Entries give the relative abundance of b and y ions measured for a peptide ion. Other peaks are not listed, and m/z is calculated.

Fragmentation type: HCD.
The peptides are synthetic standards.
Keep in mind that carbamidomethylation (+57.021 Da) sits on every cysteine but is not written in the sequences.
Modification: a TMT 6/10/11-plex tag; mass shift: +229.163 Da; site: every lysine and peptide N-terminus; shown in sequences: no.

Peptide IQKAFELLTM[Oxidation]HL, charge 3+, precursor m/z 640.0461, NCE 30
• 269.161 — 789 [y2]
• 343.254 — 70 [b1]
• 414.789 — 60 [b3++]
• 416.196 — 120 [y3]
• 450.308 — 80 [b4++]
• 471.313 — 20 [b2]
• 517.244 — 100 [y4]
• 523.842 — 110 [b5++]
• 588.363 — 500 [b6++]
• 630.328 — 30 [y5]
• 644.905 — 739 [b7++]
• 701.447 — 879 [b8++]
• 751.971 — 999 [b9++]
• 788.442 — 40 [y11++]
• 825.489 — 699 [b10++]
• 894.018 — 30 [b11++]
• 1019.523 — 10 [y8]
• 1175.719 — 10 [b6]
• 1288.803 — 10 [b7]
• 1401.887 — 10 [b8]

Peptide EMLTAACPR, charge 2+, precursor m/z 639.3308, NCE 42
• 175.119 — 465 [y1]
• 272.172 — 616 [y2]
• 359.213 — 999 [b1]
• 432.202 — 96 [y3]
• 490.253 — 739 [b2]
• 503.239 — 164 [y4]
• 574.277 — 233 [y5]
• 603.337 — 561 [b3]
• 675.324 — 315 [y6]
• 704.385 — 698 [b4]
• 775.422 — 807 [b5]
• 788.408 — 219 [y7]
• 846.459 — 493 [b6]
• 919.449 — 397 [y8]
• 1006.490 — 68 [b7]

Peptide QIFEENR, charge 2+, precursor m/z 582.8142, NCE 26
• 175.119 — 220 [y1]
• 289.162 — 999 [y2]
• 358.229 — 280 [b1]
• 418.204 — 270 [y3]
• 471.313 — 240 [b2]
• 618.381 — 190 [b3]
• 694.315 — 160 [y5]
• 747.424 — 450 [b4]
• 807.400 — 250 [y6]
• 876.466 — 899 [b5]
• 990.509 — 220 [b6]

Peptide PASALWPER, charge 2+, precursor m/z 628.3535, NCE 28
• 175.119 — 999 [y1]
• 398.260 — 150 [b2]
• 401.214 — 270 [y3]
• 485.292 — 130 [b3]
• 556.329 — 220 [b4]
• 587.294 — 130 [y4]
• 669.413 — 639 [b5]
• 700.378 — 80 [y5]
• 771.415 — 60 [y6]
• 855.493 — 649 [b6]
• 858.447 — 100 [y7]
• 929.484 — 80 [y8]
• 1081.588 — 300 [b8]

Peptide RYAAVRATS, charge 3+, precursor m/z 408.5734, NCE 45
• 106.050 — 360 [y1]
• 193.639 — 440 [b1++]
• 207.098 — 140 [y2]
• 275.171 — 80 [b2++]
• 310.690 — 340 [b3++]
• 346.208 — 999 [b4++]
• 386.271 — 140 [b1]
• 395.742 — 430 [b5++]
• 434.236 — 190 [y4]
• 533.304 — 370 [y5]
• 604.341 — 559 [y6]
• 620.372 — 130 [b3]
• 675.378 — 280 [y7]
• 691.409 — 340 [b4]
• 790.477 — 200 [b5]
• 838.442 — 140 [y8]